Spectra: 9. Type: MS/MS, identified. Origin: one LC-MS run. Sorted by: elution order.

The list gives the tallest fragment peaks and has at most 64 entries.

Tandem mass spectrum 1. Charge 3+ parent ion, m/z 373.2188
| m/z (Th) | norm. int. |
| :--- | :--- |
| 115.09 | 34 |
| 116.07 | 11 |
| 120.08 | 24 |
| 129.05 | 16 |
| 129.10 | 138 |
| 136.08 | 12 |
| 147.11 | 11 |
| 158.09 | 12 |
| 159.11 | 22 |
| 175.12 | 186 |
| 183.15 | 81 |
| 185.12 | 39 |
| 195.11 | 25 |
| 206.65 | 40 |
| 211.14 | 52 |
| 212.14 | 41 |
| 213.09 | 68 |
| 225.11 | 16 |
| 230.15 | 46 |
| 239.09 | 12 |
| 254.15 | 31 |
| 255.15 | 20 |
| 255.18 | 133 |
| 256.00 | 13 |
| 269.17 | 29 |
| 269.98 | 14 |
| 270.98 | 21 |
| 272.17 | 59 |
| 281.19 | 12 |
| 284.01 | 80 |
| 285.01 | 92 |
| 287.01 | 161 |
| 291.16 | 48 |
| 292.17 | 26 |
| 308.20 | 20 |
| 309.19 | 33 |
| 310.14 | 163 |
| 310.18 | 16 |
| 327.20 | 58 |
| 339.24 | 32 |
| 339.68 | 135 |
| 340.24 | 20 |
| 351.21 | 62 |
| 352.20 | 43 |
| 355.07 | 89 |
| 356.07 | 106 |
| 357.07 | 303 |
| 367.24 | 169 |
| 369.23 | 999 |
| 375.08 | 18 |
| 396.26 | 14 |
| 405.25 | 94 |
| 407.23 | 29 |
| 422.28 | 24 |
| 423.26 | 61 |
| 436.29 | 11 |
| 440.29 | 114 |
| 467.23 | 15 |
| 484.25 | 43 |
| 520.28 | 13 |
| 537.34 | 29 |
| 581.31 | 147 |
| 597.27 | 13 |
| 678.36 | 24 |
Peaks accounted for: y1-NH3 (158.09); y1 (175.12); internal PL-CO (183.15); y3 2+ (185.12); internal PP (195.11); internal PL (211.14); b2-H2O (212.14); internal PD (213.09); b2 (230.15); y2-NH3 (255.15); b5 2+ (269.17); y2 (272.17); y5 2+ (291.16); internal PLP (308.20); b3-H2O (309.19); internal PPD (310.14); b3-NH3 (310.18); b3 (327.20); internal KPL (339.24); y6 2+ (339.68); y3-H2O (351.21); y3-NH3 (352.20); y3 (369.23); internal PLPP (405.25); b4-H2O (422.28); b4-NH3 (423.26); internal KPLP (436.29); b4 (440.29); y4-NH3 (467.23); y4 (484.25); internal PLPPD (520.28); b5 (537.34); y5 (581.31); y6 (678.36)
Suggested sequence: TKPLPPDPPR (near certain)

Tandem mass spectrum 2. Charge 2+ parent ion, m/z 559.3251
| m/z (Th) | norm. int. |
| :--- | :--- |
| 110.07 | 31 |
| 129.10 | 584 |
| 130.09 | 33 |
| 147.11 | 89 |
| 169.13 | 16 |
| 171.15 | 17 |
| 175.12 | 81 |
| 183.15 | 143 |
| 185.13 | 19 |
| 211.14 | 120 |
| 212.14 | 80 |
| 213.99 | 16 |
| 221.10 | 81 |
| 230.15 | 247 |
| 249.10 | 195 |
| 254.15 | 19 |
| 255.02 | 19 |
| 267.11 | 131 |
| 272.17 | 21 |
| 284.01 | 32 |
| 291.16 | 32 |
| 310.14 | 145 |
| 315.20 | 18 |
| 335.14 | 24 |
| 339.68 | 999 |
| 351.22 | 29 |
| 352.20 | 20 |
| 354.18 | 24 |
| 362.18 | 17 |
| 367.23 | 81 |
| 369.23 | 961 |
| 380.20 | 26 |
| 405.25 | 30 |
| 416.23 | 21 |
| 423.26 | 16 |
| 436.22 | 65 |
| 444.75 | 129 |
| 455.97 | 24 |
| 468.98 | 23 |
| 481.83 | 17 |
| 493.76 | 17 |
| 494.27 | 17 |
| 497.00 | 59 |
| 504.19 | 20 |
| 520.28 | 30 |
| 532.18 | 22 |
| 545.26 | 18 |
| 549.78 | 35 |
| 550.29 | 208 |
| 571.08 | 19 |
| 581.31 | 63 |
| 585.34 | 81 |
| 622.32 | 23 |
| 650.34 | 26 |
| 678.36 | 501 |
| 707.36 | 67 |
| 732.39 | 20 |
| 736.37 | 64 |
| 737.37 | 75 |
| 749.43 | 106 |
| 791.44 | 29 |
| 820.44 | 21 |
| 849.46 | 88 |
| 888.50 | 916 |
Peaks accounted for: y1 (175.12); internal PL-CO (183.15); internal PL (211.14); b2-H2O (212.14); b2 (230.15); y2 (272.17); y5 2+ (291.16); internal PPD (310.14); y6 2+ (339.68); y3-H2O (351.22); y3-NH3 (352.20); y3 (369.23); internal PLPP (405.25); b4-NH3 (423.26); y8 2+ (444.75); internal PLPPD (520.28); y5 (581.31); y6 (678.36); y7 (791.44); y8 (888.50)
Suggested sequence: TKPLPPDPPR (near certain)

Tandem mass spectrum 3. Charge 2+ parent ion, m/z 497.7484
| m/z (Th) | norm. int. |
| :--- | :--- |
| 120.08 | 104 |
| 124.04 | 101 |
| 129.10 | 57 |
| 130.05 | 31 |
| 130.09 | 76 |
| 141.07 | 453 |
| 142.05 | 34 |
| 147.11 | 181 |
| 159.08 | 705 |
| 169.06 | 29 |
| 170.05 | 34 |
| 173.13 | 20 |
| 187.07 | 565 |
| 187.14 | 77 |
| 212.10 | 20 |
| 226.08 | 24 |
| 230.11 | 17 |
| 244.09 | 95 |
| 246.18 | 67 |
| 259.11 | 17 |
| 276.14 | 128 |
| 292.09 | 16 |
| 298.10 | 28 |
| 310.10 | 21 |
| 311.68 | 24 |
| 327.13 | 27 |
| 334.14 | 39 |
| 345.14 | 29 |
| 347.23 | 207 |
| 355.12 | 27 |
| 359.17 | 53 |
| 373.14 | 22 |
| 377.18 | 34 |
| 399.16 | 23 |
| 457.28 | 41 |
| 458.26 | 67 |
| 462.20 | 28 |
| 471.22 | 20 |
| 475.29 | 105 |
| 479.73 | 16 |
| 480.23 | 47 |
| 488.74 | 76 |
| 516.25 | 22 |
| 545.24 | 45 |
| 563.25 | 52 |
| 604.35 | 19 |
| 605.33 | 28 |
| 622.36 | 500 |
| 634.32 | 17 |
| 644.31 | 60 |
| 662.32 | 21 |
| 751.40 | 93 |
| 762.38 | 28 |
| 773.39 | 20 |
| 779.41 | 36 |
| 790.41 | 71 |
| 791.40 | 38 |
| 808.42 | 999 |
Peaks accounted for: F immonium (120.08); y1-H2O (129.10); y1-NH3 (130.09); y1 (147.11); a2 (159.08); b2-H2O (169.06); b2 (187.07); internal QT-H2O (212.10); b3-H2O (226.08); internal QT (230.11); b3 (244.09); y2 (246.18); internal FQ (276.14); y5 2+ (311.68); internal GEF (334.14); a4 (345.14); y3 (347.23); b4-H2O (355.12); internal FQT-H2O (359.17); b4 (373.14); internal FQT (377.18); y4-H2O (457.28); y4-NH3 (458.26); internal GEFQ (462.20); y4 (475.29); p-H2O 2+ (488.74); y5-H2O (604.35); y5-NH3 (605.33); y5 (622.36); y6 (751.40); y7-H2O (790.41); y7-NH3 (791.40); y7 (808.42)
Suggested sequence: GEGEFQTVK (near certain)

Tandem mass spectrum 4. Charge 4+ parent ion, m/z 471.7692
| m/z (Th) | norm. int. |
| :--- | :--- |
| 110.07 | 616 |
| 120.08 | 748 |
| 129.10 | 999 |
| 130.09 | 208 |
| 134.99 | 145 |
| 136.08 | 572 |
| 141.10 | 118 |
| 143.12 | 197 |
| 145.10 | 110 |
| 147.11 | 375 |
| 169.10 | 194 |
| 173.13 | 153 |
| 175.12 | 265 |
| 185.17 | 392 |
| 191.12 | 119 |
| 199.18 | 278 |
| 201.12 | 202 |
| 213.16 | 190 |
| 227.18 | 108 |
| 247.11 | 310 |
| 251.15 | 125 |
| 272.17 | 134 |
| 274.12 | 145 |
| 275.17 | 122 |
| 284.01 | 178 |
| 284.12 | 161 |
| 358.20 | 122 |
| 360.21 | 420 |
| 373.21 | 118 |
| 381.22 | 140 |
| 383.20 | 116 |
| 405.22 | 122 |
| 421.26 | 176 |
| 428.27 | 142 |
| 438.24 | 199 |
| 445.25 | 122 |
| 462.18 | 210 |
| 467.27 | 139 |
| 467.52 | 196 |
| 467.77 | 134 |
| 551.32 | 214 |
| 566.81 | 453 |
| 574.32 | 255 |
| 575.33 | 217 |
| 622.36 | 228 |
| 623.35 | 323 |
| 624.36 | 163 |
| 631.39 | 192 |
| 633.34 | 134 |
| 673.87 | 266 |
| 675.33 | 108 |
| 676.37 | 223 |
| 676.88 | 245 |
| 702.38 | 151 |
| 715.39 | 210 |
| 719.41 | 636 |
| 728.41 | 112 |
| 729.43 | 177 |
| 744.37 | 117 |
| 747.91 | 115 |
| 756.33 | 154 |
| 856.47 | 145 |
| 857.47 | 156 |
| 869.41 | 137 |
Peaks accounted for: H immonium (110.07); y1-H2O (129.10); y1-NH3 (130.09); Y immonium (136.08); y1 (147.11); y2-NH3 (201.12); b2-H2O (274.12); y3 (275.17); internal PDA (284.12); y7 2+ (360.21); internal PDAV (383.20); y4 (438.24); b12 3+ (445.25); p-NH3 4+ (467.52); p-NH3 4+ 13C (467.77); y5 (551.32); b10-H2O 2+ (574.32); y6 (622.36); internal PDAVLH (633.34); y13 2+ (676.37); y13 2+ 13C (676.88); y7-NH3 (702.38); y7 (719.41); y8 (856.47); y8 13C (857.47)
Suggested sequence: QYLKPDAVLHPAIYGAK (near certain)

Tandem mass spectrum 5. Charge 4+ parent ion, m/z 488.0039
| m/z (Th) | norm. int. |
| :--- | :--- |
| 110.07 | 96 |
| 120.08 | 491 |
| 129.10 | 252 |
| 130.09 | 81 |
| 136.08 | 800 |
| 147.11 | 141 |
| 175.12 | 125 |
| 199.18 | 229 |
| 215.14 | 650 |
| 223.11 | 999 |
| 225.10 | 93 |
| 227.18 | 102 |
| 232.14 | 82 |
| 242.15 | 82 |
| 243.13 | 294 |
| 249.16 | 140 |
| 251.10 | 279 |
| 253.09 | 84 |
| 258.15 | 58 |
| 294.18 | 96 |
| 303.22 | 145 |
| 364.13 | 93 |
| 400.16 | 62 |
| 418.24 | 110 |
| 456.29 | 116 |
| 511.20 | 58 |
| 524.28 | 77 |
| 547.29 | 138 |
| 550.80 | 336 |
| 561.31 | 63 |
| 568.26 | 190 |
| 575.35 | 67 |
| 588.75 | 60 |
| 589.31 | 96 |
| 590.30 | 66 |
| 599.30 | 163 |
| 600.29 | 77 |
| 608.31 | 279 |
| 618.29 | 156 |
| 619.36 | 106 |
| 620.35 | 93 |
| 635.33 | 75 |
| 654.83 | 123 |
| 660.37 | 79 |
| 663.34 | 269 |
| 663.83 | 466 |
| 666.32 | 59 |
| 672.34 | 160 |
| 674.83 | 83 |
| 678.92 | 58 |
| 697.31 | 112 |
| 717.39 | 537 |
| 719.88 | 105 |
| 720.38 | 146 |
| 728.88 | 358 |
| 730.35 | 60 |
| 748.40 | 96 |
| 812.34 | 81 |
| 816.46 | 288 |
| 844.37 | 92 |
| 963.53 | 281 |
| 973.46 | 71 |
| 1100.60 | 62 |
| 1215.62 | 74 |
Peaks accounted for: H immonium (110.07); F immonium (120.08); y1-H2O (129.10); y1-NH3 (130.09); Y immonium (136.08); y1 (147.11); a2 (215.14); internal SY-CO (223.11); internal N[+0.9840]H-CO (225.10); internal LQ (242.15); b2 (243.13); internal SY (251.10); internal N[+0.9840]H (253.09); y2 (303.22); internal N[+0.9840]HF (400.16); y3 (418.24); y4 (547.29); y9 2+ (550.80); y10-H2O 2+ (599.30); y10 2+ (608.31); y5 (660.37); y11-H2O 2+ (663.34); y11-NH3 2+ (663.83); y11 2+ (672.34); y6 (717.39); y12-H2O 2+ (719.88); y12-H2O 2+ 13C (720.38); y12 2+ (728.88); y7 (816.46); y8 (963.53); y9 (1100.60); y10 (1215.62)
Suggested sequence: LESYLQN[+0.9840]HFVGLEDRK (near certain)

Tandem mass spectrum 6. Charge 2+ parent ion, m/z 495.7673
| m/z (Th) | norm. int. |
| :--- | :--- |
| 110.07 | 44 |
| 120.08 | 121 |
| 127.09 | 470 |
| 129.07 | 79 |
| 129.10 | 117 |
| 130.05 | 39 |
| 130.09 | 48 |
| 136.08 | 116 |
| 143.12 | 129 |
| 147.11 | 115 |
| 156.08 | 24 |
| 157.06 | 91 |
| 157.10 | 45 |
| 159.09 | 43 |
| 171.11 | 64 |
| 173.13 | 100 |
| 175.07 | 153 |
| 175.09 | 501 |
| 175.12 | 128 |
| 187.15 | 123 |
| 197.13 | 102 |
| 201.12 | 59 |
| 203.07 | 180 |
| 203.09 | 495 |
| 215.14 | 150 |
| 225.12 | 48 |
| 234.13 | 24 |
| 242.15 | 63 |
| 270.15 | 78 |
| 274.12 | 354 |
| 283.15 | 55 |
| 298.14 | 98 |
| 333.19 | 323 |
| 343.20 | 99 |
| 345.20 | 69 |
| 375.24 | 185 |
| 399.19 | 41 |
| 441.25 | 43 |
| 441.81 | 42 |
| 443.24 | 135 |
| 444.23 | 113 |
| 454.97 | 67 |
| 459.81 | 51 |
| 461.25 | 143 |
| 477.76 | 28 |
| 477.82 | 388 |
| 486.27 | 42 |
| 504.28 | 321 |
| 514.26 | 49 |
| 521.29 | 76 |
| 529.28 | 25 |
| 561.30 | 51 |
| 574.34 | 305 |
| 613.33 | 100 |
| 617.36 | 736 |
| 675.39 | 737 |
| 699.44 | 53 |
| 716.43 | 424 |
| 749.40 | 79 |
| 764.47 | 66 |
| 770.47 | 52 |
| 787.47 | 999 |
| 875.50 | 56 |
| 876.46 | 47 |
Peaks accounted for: y1-H2O (129.10); y1-NH3 (130.09); y1 (147.11); W immonium (159.09); a2 (175.07); b2 (203.07); b3-H2O (298.14); y2 (333.19); internal TLQ (343.20); b4-H2O (399.19); y3-H2O (443.24); y3-NH3 (444.23); y3 (461.25); internal TLQW (529.28); y4 (574.34); y5 (675.39); y7 (875.50)
Suggested sequence: N[+0.9840]SLTLQWK (near certain)

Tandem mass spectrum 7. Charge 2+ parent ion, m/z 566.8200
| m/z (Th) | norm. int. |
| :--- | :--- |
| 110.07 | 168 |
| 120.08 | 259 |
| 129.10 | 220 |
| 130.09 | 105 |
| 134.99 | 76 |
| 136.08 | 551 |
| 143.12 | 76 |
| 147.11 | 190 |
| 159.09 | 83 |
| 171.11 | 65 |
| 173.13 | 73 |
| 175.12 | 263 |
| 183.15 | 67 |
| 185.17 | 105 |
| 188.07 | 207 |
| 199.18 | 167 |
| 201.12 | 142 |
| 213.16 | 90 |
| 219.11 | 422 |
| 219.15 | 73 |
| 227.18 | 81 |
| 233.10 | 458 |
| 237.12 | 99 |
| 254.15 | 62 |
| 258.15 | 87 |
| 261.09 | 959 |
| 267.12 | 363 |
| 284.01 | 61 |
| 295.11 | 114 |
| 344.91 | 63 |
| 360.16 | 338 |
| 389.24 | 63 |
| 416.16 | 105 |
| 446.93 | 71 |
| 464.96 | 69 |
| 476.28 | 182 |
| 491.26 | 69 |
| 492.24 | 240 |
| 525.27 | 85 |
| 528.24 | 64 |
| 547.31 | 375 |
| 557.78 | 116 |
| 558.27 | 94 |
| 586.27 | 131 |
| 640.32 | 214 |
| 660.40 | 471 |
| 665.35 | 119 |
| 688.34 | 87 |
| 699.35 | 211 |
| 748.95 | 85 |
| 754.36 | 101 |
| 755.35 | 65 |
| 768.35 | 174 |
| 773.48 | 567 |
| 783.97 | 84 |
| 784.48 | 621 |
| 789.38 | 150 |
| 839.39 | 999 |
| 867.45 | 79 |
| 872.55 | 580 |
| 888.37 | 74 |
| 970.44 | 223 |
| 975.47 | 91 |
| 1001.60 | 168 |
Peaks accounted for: y1-H2O (129.10); y1-NH3 (130.09); y1 (147.11); a2 (233.10); y2-H2O (258.15); b2 (261.09); b3 (360.16); y3 (389.24); y4 (476.28); y5 (547.31); y6 (660.40); y7 (773.48); y8 (872.55); y9 (1001.60)
Suggested sequence: MEVLIASLEK (near certain)

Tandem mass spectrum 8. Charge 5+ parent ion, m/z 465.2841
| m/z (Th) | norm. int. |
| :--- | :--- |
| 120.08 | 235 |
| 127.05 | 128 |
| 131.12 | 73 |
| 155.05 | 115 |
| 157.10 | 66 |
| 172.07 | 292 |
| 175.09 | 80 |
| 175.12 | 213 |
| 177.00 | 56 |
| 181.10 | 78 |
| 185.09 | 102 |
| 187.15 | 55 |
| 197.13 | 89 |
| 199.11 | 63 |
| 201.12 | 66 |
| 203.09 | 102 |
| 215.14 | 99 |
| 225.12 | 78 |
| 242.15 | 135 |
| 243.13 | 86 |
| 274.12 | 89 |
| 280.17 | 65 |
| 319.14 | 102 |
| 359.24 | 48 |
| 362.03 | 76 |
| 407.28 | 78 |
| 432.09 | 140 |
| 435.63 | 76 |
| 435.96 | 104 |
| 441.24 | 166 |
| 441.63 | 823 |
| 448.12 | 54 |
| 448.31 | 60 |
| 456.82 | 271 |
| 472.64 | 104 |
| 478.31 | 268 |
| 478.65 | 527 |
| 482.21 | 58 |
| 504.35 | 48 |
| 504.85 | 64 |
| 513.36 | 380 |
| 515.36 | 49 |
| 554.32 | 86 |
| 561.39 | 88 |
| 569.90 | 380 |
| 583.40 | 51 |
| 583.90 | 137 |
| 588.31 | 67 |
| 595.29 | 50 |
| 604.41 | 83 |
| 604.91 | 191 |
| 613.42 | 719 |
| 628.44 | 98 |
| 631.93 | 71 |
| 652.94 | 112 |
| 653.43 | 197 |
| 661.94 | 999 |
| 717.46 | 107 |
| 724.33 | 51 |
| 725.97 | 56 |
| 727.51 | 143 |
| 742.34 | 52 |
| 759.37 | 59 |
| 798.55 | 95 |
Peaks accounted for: F immonium (120.08); b2-NH3 (155.05); internal PS-CO (157.10); b2 (172.07); y1 (175.12); internal PT-H2O (181.10); internal PS (185.09); internal TL-CO (187.15); internal TL-H2O (197.13); internal PT (199.11); internal SL (201.12); internal TL (215.14); internal LE-H2O (225.12); internal LQ (242.15); internal LE (243.13); b3 (319.14); y6 2+ (407.28); internal PTLE (441.24); y11 3+ (441.63); y7-NH3 2+ (448.31); y7 2+ (456.82); y8-NH3 2+ (504.85); y8 2+ (513.36); internal PTLEL (554.32); y9-NH3 2+ (561.39); y9 2+ (569.90); y10-H2O 2+ (604.41); y10-NH3 2+ (604.91); y10 2+ (613.42); y11-H2O 2+ (652.94); y11-NH3 2+ (653.43); y11 2+ (661.94); y12-NH3 2+ (717.46); y12 2+ (725.97); b7-NH3 (742.34); b7 (759.37)
Suggested sequence: GNFPTLELQPSLIVKVVRRR (near certain)

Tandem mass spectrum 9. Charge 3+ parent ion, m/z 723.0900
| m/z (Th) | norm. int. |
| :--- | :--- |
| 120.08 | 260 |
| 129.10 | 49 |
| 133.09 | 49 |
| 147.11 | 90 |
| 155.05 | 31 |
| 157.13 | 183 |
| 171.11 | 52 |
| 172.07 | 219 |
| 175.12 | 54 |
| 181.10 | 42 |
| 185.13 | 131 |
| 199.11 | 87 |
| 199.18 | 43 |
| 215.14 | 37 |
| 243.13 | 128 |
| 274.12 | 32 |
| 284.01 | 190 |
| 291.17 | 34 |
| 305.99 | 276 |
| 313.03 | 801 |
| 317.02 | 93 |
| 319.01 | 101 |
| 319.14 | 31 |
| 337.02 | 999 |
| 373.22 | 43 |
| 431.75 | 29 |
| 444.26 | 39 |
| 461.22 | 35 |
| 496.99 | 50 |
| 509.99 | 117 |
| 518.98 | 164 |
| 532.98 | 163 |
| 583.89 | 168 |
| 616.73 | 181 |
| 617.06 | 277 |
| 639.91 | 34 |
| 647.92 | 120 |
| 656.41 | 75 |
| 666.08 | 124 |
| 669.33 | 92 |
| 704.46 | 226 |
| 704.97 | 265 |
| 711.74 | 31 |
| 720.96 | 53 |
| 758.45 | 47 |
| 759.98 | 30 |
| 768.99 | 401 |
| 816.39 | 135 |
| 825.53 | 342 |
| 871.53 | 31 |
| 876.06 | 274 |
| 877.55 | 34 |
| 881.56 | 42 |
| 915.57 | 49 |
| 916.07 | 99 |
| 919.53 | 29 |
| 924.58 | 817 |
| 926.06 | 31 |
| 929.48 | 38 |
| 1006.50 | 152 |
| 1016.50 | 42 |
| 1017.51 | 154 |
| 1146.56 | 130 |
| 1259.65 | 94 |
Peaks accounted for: F immonium (120.08); b2-NH3 (155.05); b2 (172.07); y1 (175.12); b3 (319.14); y10 2+ (583.89); y16 3+ (616.73); y16 3+ 13C (617.06); y11 2+ (647.92); y12 2+ (704.46); y12 2+ 13C (704.97); y13-H2O 2+ (759.98); y13 2+ (768.99); y14 2+ (825.53); y15 2+ (876.06); y16-H2O 2+ (915.57); y16-NH3 2+ (916.07); y16 2+ (924.58)
Suggested sequence: GNFPTLELQPSLIVKVVRR as its M+1 isotope (very likely)

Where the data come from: Origin (species): Homo sapiens. The protease here was trypsin. The technique used to fragment the peptides was HCD.